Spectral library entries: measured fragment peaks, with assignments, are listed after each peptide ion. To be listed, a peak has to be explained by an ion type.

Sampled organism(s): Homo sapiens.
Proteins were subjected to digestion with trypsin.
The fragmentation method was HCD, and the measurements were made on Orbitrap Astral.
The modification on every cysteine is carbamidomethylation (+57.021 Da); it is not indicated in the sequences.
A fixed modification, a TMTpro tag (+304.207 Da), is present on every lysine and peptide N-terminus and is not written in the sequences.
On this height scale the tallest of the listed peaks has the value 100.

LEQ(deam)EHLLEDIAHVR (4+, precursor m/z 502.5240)
110.071	87	imm. H
175.119	30	y1
206.126	39	y3++
241.643	11	y4++
274.186	25	y2
298.185	42	y5++
305.212	12	tag ion
380.193	14	internal-EHL
411.245	76	y3
418.298	29	b1
462.740	18	b5-H2O++
471.750	56	b5++
482.281	72	y4
528.286	30	b6++
547.338	42	b2
584.836	19	b7++
640.357	18	b8-H2O++
649.355	15	b8++
658.381	12	b3-H2O
676.380	21	b3
706.867	100	b9++
710.399	22	y6
805.425	30	b4
839.432	54	y7
952.514	21	y8
1065.617	24	y9
P(correct): 99%